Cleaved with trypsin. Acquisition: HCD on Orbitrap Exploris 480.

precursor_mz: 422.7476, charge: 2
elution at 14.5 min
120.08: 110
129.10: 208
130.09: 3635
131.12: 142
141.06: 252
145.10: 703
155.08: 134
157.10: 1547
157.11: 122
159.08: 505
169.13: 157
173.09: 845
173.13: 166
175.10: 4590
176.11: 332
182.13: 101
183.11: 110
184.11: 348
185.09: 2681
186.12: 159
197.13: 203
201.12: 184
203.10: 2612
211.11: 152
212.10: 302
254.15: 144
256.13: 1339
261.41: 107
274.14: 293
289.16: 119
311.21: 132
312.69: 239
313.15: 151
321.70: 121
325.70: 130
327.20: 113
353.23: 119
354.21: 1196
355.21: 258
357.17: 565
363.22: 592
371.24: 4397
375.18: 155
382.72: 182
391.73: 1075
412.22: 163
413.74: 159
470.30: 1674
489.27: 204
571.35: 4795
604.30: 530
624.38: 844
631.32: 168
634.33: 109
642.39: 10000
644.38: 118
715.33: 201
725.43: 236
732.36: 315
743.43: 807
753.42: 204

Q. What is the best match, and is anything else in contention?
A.
#1 TTATVPVR (confidence 0.99)

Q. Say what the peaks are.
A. 145.10 = TA-CO internal | 155.08 = TA-H2O internal | 169.13 = VP-CO internal | 173.09 = TA internal | 173.13 = TV-CO internal | 175.10 = a2 | 176.11 = a2 M+1 | 183.11 = TV-H2O internal | 185.09 = b2-H2O | 197.13 = VP internal | 201.12 = TV internal | 203.10 = b2 | 256.13 = b3-H2O | 274.14 = b3 | 312.69 = y6-H2O^2 | 321.70 = y6^2 | 354.21 = y3-NH3 | 357.17 = b4-H2O | 363.22 = y7-H2O^2 | 371.24 = y3 | 375.18 = b4 | 413.74 = p-H2O^2 | 470.30 = y4 | 571.35 = y5 | 624.38 = y6-H2O | 642.39 = y6 | 725.43 = y7-H2O | 743.43 = y7

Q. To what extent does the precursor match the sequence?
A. Theoretical m/z = 422.7480, thus error = -0.9 ppm.

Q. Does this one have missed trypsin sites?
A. Missed sites: 0.

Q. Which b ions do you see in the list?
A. b2, b3 and b4.

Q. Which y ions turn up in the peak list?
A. y3, y4, y5, y6 and y7.